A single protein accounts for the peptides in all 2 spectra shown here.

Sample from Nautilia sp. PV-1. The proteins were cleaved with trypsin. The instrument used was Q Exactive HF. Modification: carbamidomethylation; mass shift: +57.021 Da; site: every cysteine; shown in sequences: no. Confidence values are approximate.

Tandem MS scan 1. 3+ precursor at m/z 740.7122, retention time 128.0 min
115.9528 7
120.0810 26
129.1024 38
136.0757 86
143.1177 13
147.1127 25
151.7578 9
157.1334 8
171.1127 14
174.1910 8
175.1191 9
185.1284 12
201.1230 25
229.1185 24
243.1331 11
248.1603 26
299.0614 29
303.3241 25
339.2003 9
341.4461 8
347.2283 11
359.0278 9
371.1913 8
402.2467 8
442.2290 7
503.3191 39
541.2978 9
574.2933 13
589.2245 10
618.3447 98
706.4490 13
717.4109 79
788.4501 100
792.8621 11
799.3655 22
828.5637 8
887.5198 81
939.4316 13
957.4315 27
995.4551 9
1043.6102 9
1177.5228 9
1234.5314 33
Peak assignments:
147.11  y1
248.16  y2
347.23  y3
503.32  y5
618.34  y6
717.41  y7
788.45  y8
887.52  y9
1043.61  y11
185.13  b2
589.22  b5
799.37  b7
957.43  b9
1177.52  b11
1234.53  b12
129.10  y1-H2O
939.43  b9-H2O
157.13  a2
143.12  int VA-CO
171.11  int VA
201.12  int IS
243.13  int LE
371.19  int VN(deam)GV
136.08  Y immonium
Putative peptide: ALECDPISAYGGVVAVN(deam)GVVTK (confident)

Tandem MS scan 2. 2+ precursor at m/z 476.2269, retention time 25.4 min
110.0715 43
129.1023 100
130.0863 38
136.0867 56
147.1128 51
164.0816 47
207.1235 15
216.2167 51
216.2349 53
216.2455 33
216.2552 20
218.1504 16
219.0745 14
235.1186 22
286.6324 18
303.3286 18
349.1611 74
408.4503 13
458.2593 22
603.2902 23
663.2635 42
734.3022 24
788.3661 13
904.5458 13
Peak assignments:
147.11  y1
218.15  y2
603.29  y6
788.37  y8
164.08  b1
235.12  b2
349.16  b3
663.26  b6
734.30  b7
129.10  y1-H2O
130.09  y1-NH3
136.09  a1
207.12  a2
110.07  H immonium
Putative peptide: (+26)-HANPCGAAK (fairly confident)

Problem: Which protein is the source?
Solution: Bifunctional purine biosynthesis protein PurH (purH, B9L973, Nautilia profundicola).

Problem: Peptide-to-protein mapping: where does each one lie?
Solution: HANPCGAAK (263-271), ALECDPISAYGGVVAVNGVVTK (282-303).

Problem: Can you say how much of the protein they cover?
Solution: That is 31 of 504 residues, so 6%.